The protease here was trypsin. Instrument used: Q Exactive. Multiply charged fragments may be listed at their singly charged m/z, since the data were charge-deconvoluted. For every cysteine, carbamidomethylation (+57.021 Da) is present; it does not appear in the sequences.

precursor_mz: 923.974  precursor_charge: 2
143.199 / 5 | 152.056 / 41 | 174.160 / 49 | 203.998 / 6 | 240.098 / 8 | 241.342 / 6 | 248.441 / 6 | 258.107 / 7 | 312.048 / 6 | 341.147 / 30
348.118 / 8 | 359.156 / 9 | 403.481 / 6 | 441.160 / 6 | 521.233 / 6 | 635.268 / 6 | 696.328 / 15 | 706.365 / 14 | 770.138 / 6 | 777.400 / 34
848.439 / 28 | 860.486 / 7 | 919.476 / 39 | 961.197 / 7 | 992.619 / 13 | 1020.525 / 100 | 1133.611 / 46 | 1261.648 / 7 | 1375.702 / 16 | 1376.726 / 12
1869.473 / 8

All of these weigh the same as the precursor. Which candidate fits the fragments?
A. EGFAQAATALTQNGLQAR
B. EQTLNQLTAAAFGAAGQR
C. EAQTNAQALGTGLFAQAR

Candidate B.

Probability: 0.99
Explained peaks: b2-18 at 240.098; b2 at 258.107; b3-18 at 341.147; b3 at 359.156; b6-18 at 696.328; y7 at 706.365; y8 at 777.400; y9 at 848.439; y10 at 919.476; y11 at 1020.525; y12 at 1133.611; y13 at 1261.648; y14 at 1375.702